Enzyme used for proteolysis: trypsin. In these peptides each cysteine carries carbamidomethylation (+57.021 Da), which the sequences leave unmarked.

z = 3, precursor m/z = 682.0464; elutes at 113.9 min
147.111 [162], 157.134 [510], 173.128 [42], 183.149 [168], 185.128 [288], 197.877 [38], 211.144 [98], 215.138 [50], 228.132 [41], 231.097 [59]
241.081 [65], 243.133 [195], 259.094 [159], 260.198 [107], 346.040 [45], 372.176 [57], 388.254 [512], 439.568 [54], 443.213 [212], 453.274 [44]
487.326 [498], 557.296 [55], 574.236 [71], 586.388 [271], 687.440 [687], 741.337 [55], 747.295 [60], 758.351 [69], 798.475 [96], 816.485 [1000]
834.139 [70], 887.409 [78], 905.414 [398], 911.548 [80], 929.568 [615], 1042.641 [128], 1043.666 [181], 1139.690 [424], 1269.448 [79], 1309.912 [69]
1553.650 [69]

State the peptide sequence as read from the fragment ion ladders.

The neutral mass calculated from the precursor m/z 682.0464 and charge 3+ is 2043.117 Da.

We read the y series from the C-terminus, starting from water plus a proton (19.018):
y1 147.111: +128.093 = K
y2 260.198: +113.087 = L/I
y? 388.254: +128.056 = possibly Q, or A + G
y? 487.326: +99.072 = V
y? 586.388: +99.062 = V
y? 687.440: +101.052 = T
y? 816.485: +129.045 = E
y? 929.568: +113.083 = L/I
y? 1042.641: +113.073 = L/I
y? 1139.690: +97.049 = P
Delta (MH+ - last y): 904.43 = a gap that this step does not resolve

b fragments, read from the N-terminus, starting with one proton (1.007):
b2 185.128: +184.121 = possibly A + L/I
b4 443.213: +258.085 = a mass that would fit E + E
b? 758.351: +315.138 = possibly E + W
b? 905.414: +147.063 = F

These steps get as far as <184.121><258.085><315.138>FPLLETVV<128.056>LK, leaving the gaps open. Any L could be I.

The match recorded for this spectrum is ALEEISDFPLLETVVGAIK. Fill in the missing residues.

The gap of 184.121 is AL, calculated 184.121.
The gap of 258.085 is EE, calculated 258.085.
The gap of 315.138 is ISD, calculated 315.143.
The gap of 128.056 is GA, calculated 128.059.
Calculated mass 2043.114 Da; observed 2043.117 Da.

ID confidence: 99%
Peak assignments: {"147.111": "y1", "157.134": "a2", "183.149": "int. PL-CO", "185.128": "b2", "211.144": "int. PL", "215.138": "int. LE-CO", "228.132": "int. VGA", "231.097": "int. ET", "241.081": "int. EE-H2O", "243.133": "int. LE", "259.094": "int. EE", "260.198": "y2", "372.176": "int. LEE", "388.254": "y4", "443.213": "b4", "487.326": "y5", "586.388": "y6", "687.440": "y7", "758.351": "b7", "798.475": "y8-H2O", "816.485": "y8", "887.409": "b8-H2O", "905.414": "b8", "911.548": "y9-H2O", "929.568": "y9", "1042.641": "y10", "1139.690": "y11"}